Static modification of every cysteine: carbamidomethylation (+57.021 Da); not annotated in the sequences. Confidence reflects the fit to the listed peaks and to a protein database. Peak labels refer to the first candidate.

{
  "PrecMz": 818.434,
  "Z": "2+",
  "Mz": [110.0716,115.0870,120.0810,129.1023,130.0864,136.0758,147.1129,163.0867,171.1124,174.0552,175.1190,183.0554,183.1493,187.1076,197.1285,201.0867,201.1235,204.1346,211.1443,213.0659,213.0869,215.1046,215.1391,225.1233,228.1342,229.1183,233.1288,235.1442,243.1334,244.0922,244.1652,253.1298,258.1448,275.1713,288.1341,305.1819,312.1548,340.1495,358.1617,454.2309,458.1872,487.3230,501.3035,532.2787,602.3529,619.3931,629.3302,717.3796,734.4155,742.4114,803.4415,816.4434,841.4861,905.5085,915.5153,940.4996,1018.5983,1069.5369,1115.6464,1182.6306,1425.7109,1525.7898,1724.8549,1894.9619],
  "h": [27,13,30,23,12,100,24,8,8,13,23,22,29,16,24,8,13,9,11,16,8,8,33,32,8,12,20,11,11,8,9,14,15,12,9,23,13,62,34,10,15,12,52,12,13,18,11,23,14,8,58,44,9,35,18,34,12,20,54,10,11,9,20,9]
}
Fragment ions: imm(F) (120.0810), y1-H2O (129.1023), y1-NH3 (130.0864), imm(Y) (136.0758), y1 (147.1129), a2 (215.1391), b2-H2O (225.1233), b2 (243.1334), y2-NH3 (258.1448), y2 (275.1713), b3-H2O (340.1495), b3 (358.1617), y4 (487.3230), y5 (602.3529), int. PIGFVD (629.3302), y8 (905.5085), y9 (1018.5983), y10 (1115.6464)
Peptide: ELDYPIGFVDLVQK, 0.99
PTMs: none | Monoisotopic mass: 1634.8556 Da | Bonds covered: 9 of 13 | Observed mass: 1634.853 Da | Residues whose order the peaks leave open: E1-L2, G7-V9, L11-V12

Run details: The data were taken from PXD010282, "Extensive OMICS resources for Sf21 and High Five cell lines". Species in the dataset: Spodoptera frugiperda and Trichoplusia ni. The sample: strain: Sf21; material: cells; extract: tryptic peptides, high pH reversed-phase prefractionated; method: MaxQuant Andromeda peak list, HCD FTMS. Proteins were digested with trypsin. Where isotope peaks gave a fragment's charge, it was converted to its singly charged m/z.